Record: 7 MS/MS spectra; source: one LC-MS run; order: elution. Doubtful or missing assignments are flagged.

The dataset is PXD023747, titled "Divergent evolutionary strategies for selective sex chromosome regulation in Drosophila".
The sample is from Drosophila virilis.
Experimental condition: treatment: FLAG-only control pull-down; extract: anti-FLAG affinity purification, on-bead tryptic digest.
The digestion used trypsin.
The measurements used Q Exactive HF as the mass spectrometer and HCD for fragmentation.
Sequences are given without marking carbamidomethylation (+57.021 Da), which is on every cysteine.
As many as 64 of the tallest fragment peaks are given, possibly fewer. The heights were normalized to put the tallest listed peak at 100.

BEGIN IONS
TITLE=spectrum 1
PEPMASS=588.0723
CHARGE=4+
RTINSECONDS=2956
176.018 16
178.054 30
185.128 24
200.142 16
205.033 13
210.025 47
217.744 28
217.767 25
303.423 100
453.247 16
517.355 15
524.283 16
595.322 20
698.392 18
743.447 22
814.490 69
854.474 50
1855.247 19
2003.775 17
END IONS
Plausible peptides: {"LAQAAADPSKPDQQLAAVQAARK isolated at M+1": "weak, 60%"}
Ion assignments: y8 (814.490), y16^2+ (854.474), b2 (185.128), y7 (743.447), y13^2+ (698.392)

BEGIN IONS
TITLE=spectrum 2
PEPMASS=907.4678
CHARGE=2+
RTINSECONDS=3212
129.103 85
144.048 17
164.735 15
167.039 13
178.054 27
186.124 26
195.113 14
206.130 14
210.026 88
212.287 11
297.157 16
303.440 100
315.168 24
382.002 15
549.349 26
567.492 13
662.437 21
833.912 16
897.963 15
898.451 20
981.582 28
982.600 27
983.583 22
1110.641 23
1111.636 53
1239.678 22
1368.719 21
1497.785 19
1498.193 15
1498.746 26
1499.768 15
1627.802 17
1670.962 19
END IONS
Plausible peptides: {"GKEEEEEGYVLFVRK isolated at M+2": "very strong, 99%"}
Modifications: none; Share of listed intensity explained: 41%; Taxon: Drosophila virilis
Ion assignments: y1-18 (129.103), y9 M+1 (1111.636), y8 (981.582), b2 (186.124), y4 (549.349), b3 (315.168), y9 (1110.641), y10 (1239.678), y5 (662.437), y11 (1368.719), b3-18 (297.157), prec-17^2+ (897.963)

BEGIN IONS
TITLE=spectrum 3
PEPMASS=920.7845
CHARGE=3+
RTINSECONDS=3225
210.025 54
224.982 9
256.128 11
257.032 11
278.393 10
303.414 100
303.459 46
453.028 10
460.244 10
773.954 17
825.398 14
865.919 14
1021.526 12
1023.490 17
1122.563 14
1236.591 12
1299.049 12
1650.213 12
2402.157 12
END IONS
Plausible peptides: {"STVPASTAVNTPSAESHTMATTASNLGR isolated at M+1": "weak, 60%"}
Ion assignments: y11 (1122.563), y17^2+ (865.919), y25^2+ (1236.591), y10 (1021.526)

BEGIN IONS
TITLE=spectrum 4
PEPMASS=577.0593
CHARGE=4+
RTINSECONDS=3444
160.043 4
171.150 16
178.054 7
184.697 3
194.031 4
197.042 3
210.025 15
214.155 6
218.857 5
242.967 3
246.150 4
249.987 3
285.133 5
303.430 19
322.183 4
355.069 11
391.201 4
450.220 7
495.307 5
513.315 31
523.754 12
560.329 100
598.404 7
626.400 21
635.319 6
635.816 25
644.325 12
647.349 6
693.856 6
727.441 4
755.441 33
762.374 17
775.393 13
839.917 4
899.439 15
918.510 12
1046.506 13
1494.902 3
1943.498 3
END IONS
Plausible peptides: {"RIVGSIEYVQLFHDESGKAR isolated at M+1": "strong, 90%"}
Modifications: none; Share of listed intensity explained: 54%; Taxon: Drosophila virilis
Ion assignments: b7 (755.441), b5 (513.315), y11-17^2+ (635.816), b6 (626.400), y7 (762.374), y8 (899.439), y9 (1046.506), y13^2+ (775.393), y11^2+ (644.325), b8 (918.510), y9^2+ (523.754), y8^2+ (450.220), a6 (598.404), y6 (647.349), y11-18^2+ (635.319), y12^2+ (693.856), b5-18 (495.307), FH internal (285.133), YVQ internal (391.201), y14^2+ (839.917)

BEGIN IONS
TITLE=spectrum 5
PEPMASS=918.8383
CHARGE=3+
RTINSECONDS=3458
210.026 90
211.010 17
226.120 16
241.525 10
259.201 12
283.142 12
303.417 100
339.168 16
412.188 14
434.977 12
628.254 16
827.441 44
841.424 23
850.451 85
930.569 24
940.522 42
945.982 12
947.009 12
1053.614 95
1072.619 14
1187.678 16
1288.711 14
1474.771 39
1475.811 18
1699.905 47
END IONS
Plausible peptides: {"KNQQVTQLLPQGETDAATAEQLKLK isolated at M+2": "strong, 90%"}
Modifications: none; Share of listed intensity explained: 58%; Taxon: Drosophila virilis
Ion assignments: b9 (1053.614), y16^2+ (850.451), y16 (1699.905), b7 (827.441), b8 (940.522), y14 (1474.771), y8 (930.569), b2-17 (226.120), y11 (1187.678), PQGE internal (412.188), y10 (1072.619), y12 (1288.711), PQG internal (283.142)

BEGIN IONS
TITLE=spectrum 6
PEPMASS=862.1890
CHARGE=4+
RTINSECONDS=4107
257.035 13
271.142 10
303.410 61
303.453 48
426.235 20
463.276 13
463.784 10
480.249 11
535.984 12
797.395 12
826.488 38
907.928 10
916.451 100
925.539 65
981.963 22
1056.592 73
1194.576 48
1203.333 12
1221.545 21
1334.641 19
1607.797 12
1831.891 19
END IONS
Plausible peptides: {"KATLQIGNVMPLSQMPEGTIICNLEEKTGDR isolated at M+2": "weak, 60%"}
Ion assignments: y16^2+ (916.451), b10 (1056.592), b9 (925.539), y21^2+ (1194.576), b8 (826.488), y17^2+ (981.963), y10 (1221.545), PLSQ internal (426.235), y16 (1831.891), y11 (1334.641), b9^2+ (463.276), y16-17^2+ (907.928), GNV internal (271.142)

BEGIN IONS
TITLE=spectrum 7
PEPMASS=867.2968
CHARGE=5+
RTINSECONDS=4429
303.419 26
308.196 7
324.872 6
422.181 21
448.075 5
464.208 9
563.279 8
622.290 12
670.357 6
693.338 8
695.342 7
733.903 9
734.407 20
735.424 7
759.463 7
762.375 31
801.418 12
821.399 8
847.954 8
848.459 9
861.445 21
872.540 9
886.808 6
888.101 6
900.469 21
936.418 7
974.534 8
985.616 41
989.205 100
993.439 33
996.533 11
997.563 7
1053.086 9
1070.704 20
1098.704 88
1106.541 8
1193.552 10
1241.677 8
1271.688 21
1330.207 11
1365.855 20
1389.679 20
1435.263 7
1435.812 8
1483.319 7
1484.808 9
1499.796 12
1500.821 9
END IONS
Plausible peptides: {"LITPRPPPLLPAVPPLPTLDMFTKPKPMPSLIVAQVSSDR isolated at M+2": "strong, 90%"}
Modifications: none; Share of listed intensity explained: 54%; Taxon: Drosophila virilis
Ion assignments: y27^3+ (989.205), b10 (1098.704), b9 (985.616), y7 (762.375), y12 (1271.688), y8 (861.445), b13 (1365.855), a10 (1070.704), y14 (1499.796), b8 (872.540), y4 (464.208), y9 (974.534), y5 (563.279), PPL internal (308.196), y27^2+ (1483.319), y24^3+ (886.808)